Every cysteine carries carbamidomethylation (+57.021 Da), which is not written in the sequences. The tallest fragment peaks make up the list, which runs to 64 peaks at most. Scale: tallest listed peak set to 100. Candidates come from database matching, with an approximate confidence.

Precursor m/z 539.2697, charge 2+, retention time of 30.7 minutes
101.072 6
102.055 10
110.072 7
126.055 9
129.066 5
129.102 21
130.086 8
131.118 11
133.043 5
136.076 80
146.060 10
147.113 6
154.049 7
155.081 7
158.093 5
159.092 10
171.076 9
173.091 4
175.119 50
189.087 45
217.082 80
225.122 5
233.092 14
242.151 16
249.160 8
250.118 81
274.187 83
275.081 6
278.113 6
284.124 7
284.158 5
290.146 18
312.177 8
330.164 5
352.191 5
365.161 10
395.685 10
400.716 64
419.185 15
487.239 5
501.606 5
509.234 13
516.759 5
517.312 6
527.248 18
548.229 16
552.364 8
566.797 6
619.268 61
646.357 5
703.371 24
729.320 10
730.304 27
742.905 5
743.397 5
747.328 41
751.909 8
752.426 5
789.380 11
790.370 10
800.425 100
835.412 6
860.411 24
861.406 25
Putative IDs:
#1 NYPGEKDVR (prob. 0.99)
Modified residues: none; Error: -0.2 ppm; Explained intensity: 46%; Cleavages seen: 6 of 8; Source protein: Sushi domain-containing protein 2 (Susd2, Q9DBX3); Observed mass: 1076.525 Da; Order taken from the database: N1-Y2, K6-D7
Marked peaks: y1 = 175.119; y2 = 274.187; y4 = 517.312; y5 = 646.357; y6 = 703.371; y6++ = 352.191; y7 = 800.425; y7++ = 400.716; b2 = 278.113; y1-NH3 = 158.093; a2 = 250.118; PG internal = 155.081; PGE internal = 284.124; PGEKD internal = 527.248; imm E = 102.055; imm Y = 136.076

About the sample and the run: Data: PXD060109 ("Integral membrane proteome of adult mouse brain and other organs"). The sample under study is from Mus musculus. The sample: genotype: wild type; material: kidney; extract: integral membrane fraction (carbonate-extracted); time: adult. Digest: trypsin.